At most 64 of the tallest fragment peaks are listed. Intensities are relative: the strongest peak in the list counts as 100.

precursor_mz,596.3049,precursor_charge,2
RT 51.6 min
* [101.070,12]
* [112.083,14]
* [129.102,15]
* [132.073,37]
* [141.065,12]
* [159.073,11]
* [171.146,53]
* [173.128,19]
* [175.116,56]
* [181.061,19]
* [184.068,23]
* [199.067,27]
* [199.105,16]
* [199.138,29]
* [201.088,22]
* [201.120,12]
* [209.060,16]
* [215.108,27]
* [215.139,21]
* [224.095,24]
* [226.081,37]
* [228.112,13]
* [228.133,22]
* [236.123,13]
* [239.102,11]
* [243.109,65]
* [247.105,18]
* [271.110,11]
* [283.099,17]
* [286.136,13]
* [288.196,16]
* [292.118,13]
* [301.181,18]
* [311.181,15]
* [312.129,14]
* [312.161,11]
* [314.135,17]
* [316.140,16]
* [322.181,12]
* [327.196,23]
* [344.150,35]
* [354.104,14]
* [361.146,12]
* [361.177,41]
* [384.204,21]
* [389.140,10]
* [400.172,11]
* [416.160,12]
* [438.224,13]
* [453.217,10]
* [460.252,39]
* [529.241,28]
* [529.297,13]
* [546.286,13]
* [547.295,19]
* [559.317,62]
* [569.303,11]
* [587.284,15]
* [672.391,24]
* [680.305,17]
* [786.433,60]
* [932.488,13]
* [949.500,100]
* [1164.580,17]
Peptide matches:
* NQYNLVVGER, probability 99%
Modifications: none | Calculated mass: 1190.6044 Da | Intensity explained: 43% | Cleavages seen: 7 of 9 | Neutral mass: 1190.595 Da | Order taken from the database: N1-Q2, G8-E9
Interpreted peaks:
y1 175.116
y3 361.177
y4 460.252
y5 559.317
y6 672.391
y7 786.433
y8 949.500
b2 243.109
y3-NH3 344.150
y8-NH3 932.488
b2-NH3 226.081
b3-NH3 389.140
a2 215.108
int. VGE 286.136
int. NLV 327.196
Imm-Q 101.070

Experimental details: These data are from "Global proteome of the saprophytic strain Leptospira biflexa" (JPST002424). The study catalogues the global proteome of the saprophytic spirochete Leptospira biflexa serovar Patoc strain Patoc 1 (Paris). It compares the proteome with that of pathogenic Leptospira interrogans by orthology analysis. The runs are gel sections of SDS-PAGE lanes of L. biflexa protein samples. Experimental condition: organism: Leptospira biflexa; strain: serovar Patoc strain Patoc 1 (Paris); fraction: gel section 5. Proteins were subjected to digestion with trypsin. Analysis was carried out on Q Exactive.